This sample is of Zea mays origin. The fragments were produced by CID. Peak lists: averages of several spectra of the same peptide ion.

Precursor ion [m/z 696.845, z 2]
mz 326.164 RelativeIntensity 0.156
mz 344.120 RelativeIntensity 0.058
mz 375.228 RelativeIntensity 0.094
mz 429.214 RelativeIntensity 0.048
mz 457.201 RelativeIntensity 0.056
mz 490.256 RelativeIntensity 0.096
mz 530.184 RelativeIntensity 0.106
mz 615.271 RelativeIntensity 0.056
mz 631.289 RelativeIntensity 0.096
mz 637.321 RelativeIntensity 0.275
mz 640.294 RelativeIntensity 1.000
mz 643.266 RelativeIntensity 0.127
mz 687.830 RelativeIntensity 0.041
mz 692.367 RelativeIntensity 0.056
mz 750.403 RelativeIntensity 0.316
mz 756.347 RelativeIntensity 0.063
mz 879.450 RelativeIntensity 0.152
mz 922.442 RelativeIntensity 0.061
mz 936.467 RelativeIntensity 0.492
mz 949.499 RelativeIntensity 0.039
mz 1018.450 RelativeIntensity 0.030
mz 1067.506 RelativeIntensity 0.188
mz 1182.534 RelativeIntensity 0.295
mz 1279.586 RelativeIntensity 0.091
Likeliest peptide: LPDMGELFDSIR [almost certain, 99%]
Modifications: none | Matched intensity: 96% | Cleavages seen: 9 of 11 | Residues whose order the peaks leave open: S10-R12
Peak identities:
* 375.228 = y3+
* 490.256 = y4+
* 637.321 = y5+
* 750.403 = y6+
* 879.450 = y7+
* 936.467 = y8+
* 1067.506 = y9+
* 1182.534 = y10+
* 1279.586 = y11+
* 640.294 = y11++
* 326.164 = b3+
* 457.201 = b4+
* 643.266 = b6+
* 756.347 = b7+
* 1018.450 = b9+
* 631.289 = y11-H2O++
* 429.214 = a4+
* 615.271 = a6+
* 687.830 = prec-H2O++
* 344.120 = int(PDM)
* 530.184 = int(PDMGE)